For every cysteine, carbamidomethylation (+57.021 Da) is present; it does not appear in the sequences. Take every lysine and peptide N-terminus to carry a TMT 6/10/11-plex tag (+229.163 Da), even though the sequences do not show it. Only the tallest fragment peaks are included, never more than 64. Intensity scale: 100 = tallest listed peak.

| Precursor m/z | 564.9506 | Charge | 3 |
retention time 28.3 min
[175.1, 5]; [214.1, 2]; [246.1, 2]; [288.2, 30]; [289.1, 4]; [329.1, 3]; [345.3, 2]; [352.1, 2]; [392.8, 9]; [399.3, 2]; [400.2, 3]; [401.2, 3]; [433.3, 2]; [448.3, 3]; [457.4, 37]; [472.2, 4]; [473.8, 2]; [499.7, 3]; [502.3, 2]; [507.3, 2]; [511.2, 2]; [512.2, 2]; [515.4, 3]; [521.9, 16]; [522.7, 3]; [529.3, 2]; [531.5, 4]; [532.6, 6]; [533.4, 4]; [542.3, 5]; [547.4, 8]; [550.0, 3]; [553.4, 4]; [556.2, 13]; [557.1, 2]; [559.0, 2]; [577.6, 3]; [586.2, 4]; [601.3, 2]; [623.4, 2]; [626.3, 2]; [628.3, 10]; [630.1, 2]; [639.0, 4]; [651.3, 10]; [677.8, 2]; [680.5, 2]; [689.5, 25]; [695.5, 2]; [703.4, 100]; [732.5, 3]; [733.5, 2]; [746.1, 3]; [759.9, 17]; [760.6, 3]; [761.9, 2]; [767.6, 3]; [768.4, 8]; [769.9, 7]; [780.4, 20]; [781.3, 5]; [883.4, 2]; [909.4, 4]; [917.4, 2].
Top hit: YEEEERPNEIR
Reliability: 99%
Mods: only the fixed ones; Calculated monoisotopic mass: 1691.8318 Da; Mass error: -1.1 ppm; Explained intensity: 59%; Bond coverage: 6 of 10; Source protein: CXADR-like membrane protein (CLMP, Q9H6B4); Location: 264-274; Species: Homo sapiens; Precursor neutral mass: 1691.830 Da; Order taken from the database: Y1-E3, P7-E9
What each peak is: y1 (175.1), y2 (288.2), y5 (628.3), y6(2+) (392.8), y7(2+) (457.4), y8(2+) (521.9), b3 (651.3), b4 (780.4), b5 (909.4), b9(2+) (703.4), b10(2+) (759.9), y3-NH3 (400.2), b4 isotope (781.3)

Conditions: Sample: Homo sapiens. The sample: fraction: 2. Proteins were digested with trypsin. Note that the data were acquired on Orbitrap Fusion Lumos with CID fragmentation. Low-resolution MS/MS; allow 0.5 m/z on fragment masses.